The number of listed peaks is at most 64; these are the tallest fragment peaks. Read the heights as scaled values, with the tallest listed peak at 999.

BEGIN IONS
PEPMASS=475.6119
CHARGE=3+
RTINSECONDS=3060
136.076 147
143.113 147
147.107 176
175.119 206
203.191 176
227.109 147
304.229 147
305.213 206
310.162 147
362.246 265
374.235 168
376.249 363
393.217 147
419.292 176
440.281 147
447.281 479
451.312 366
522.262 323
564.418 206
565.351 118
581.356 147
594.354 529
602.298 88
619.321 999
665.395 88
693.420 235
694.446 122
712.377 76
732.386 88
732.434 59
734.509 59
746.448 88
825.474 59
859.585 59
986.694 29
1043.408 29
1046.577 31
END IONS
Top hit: [+304.2054]-AAFVLPEFAR (prob. 0.99)
Modifications: an iTRAQ 8-plex tag on the N-terminus | Monoisotopic mass: 1423.8130 Da | Error: +0.6 ppm | Explained intensity: 53% | Backbone bonds with an ion: 7 of 9 | Neutral mass: 1423.814 Da | Order not fixed by the main ion series: E7-A9
Assigned peaks:
175.119: y1
305.213: tag ion
310.162: y5++
376.249: b1
419.292: a2
447.281: b2
522.262: y4
594.354: b3
602.298: y5-NH3
619.321: y5
693.420: b4

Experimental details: The sample originates from Homo sapiens. Sample conditions: strain: Calu-3; material: cells. The enzyme used for digestion was trypsin. MS/MS acquired on TripleTOF 5600.